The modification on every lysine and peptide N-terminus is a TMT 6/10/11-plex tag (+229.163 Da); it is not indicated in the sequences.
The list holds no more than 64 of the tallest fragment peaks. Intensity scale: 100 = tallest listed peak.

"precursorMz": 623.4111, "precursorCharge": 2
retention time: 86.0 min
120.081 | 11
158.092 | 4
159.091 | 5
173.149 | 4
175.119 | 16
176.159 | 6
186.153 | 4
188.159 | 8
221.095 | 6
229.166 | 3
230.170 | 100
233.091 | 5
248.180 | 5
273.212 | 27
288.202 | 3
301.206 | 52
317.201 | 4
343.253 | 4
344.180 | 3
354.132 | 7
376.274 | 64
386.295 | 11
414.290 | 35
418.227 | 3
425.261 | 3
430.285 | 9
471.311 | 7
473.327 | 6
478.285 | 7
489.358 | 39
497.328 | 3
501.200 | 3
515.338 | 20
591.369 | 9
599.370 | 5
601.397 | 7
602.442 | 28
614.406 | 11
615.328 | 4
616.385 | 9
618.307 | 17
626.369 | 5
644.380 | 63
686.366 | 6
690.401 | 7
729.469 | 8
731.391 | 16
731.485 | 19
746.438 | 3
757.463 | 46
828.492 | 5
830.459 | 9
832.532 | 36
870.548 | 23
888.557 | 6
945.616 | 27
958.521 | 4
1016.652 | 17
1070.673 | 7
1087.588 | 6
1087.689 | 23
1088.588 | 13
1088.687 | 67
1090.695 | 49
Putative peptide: ALTEILK
Chance of being right: 99%
Other possibilities: none
Modifications: only the fixed ones | Formula: C52[13C]8H106N10[15N]2O15 | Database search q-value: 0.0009 | Protein: UDP-glucuronosyltransferase (Ugt36E1, Q9VJ45) | Species: Drosophila melanogaster | Residues the ladder does not order: none
Labelled peaks:
230.170,whole tag
273.212,a1
301.206,b1
344.180,LTE internal
376.274,y1
386.295,a2
414.290,b2
489.358,y2
497.328,b3-H2O
515.338,b3
602.442,y3
614.406,p-H2O 2+
616.385,a4
626.369,b4-H2O
644.380,b4
729.469,a5
731.485,y4
757.463,b5
832.532,y5
870.548,b6
945.616,y6

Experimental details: This sample is of Drosophila melanogaster origin. Experimental condition: run type: fraction series; strain: w1118; material: thorax (skeletal muscle), male; mixed conditions: age 1 week and 8 weeks; fraction: 4. The protein sample was treated with trypsin for digestion. Peptides were fragmented with HCD and the spectra were recorded on Orbitrap Fusion.